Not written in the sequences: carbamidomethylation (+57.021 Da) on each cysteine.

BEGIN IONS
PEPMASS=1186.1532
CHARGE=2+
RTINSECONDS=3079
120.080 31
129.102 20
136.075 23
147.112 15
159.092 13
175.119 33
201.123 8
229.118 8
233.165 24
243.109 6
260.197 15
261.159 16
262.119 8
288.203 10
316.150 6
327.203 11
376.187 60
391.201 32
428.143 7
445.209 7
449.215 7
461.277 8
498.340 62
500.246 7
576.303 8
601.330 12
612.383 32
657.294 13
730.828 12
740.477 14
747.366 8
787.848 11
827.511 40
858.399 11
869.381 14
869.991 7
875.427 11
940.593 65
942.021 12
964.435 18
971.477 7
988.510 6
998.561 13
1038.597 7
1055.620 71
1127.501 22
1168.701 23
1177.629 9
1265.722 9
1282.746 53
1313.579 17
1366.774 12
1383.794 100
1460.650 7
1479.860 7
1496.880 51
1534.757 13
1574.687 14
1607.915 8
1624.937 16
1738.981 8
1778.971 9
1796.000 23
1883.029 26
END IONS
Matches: {"FLDLSGNQLTNIDLSKNPLLR": 0.99}
Calculated mass: 2370.2907 Da
Error: +0.5 ppm
Cleavages seen: 18 of 20
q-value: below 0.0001
Neutral mass: 2370.292 Da
Ion assignments: imm F (120.080); y1 (175.119); int(LS) (201.123); int(LD) (229.118); a2 (233.165); int(NQ) (243.109); b2 (261.159); y2 (288.203); int(DLS) (316.150); b3 (376.187); y4 (498.340); b5 (576.303); y5 (612.383); y6 (740.477); b7 (747.366); y7 (827.511); b8-NH3 (858.399); y15 2+ (869.991); b8 (875.427); y8 (940.593); y17 2+ (942.021); b9-NH3 (971.477); b9 (988.510); y18 2+ (998.561); y9-NH3 (1038.597); y9 (1055.620); y10 (1168.701); precursor-NH3 2+ (1177.629); y11-NH3 (1265.722); y11 (1282.746); y12-NH3 (1366.774); y12 (1383.794); y13-NH3 (1479.860); y13 (1496.880); y14-NH3 (1607.915); y14 (1624.937); y15 (1738.981); y16-NH3 (1778.971); y16 (1796.000); y17 (1883.029)
Likely co-fragmented peptide: EYRPTTTDYWFNYYLVLK/2 at m/z 1186.58, with y1 (147.112); y2 (260.197); b3 (449.215); b8 (964.435); b9 (1127.501); b10 (1313.579); b11 (1460.650); b12 (1574.687)

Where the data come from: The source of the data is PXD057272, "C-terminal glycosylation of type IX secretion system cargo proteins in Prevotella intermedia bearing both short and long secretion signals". The sample material stems from Prevotella intermedia ATCC 25611 = DSM 20706. Recorded for this sample: strain: ATCC 25611; medium: brain-heart infusion and tryptic soy broth with hemin, vitamin K and cysteine; time: 24 h growth. Proteins were cut into peptides with trypsin. The mass spectrometer was Orbitrap Fusion Lumos.